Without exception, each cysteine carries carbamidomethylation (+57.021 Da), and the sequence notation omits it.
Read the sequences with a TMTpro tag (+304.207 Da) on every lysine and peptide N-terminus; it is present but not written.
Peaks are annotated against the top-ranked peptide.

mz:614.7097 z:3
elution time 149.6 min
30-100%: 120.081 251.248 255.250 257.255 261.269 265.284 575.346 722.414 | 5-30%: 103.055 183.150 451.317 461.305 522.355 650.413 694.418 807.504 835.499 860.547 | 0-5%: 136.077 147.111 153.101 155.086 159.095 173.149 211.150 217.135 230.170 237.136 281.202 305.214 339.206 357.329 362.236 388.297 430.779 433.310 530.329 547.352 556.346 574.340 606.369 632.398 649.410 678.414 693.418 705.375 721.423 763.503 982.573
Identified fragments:
mz,ion
451.317,y1 +K
522.355,y2 +A
650.413,y3 +Q
763.503,y4 +I
860.547,y5 +P
430.779,y5 2+
362.236,b1 +G
461.305,b2 +V
575.346,b3 +N
722.414,b4 +F
835.499,b5 +L
982.573,b6 +F
433.310,a2
547.352,a3
694.418,a4
807.504,a5
120.081,immonium F
305.214,intact tag
Assignment: GVNFLFPIQAK [99%]
Elemental formula: C76[13C]14H142N16[15N]4O20 | Calculated mass: 1841.1060 Da | Mass error: +0.7 ppm | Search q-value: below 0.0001 | Observed mass: 1841.107 Da | Order not shown by the fragments: none

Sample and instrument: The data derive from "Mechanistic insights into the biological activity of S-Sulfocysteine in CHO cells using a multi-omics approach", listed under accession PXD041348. The sample was obtained from Cricetulus griseus. The protease used was trypsin. The instrument in this experiment was timsTOF Pro.